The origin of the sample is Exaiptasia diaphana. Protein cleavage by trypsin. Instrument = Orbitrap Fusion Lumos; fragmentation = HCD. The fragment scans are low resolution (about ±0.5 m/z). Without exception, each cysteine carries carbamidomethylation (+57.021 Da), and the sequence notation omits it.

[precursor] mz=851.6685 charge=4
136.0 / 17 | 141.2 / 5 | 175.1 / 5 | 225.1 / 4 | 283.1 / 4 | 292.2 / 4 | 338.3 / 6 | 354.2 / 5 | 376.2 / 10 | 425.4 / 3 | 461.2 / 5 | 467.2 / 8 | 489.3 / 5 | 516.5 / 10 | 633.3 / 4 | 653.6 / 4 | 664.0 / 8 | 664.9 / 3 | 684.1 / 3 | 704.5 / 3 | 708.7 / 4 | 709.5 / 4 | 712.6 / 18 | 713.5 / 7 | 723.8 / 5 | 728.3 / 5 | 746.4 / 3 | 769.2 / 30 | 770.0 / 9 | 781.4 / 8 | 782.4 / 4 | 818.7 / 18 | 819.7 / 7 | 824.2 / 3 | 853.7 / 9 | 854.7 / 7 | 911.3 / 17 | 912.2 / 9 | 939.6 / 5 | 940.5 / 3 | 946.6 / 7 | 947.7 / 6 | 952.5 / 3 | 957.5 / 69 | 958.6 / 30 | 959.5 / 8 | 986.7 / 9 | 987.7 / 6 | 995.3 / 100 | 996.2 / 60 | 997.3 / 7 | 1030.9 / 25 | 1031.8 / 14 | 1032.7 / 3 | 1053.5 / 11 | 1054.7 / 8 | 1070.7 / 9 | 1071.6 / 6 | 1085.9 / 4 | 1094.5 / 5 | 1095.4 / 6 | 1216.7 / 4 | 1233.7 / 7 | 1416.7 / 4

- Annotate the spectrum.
  175.1 y1
704.5 y6
516.5 y9++
712.6 y13++
769.2 y14++
818.7 y15++
853.7 y16++
911.3 y17++
946.6 y18++
995.3 y19++
1030.9 y20++
1094.5 y21++
225.1 b2
338.3 b3
467.2 b4
781.4 b6
939.6 b8
1053.5 b10
1216.7 b11
136.0 Y immonium
782.4 b6 isotope
940.5 b8 isotope
1054.7 b10 isotope

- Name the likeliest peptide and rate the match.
  SHLEWQASGGYQAPANAVLGGYDNGRPVYVAR
P(correct): 99%

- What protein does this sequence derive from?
  Uncharacterized protein (A0A913Y0X3), residues 105 to 136.

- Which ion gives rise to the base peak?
  That peak, m/z 995.3, is y19++: the last 19 residues (PANAVLGGYDNGRPVYVAR), charge 2+.

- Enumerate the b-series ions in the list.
  b2, b3, b4, b6, b8, b10 and b11.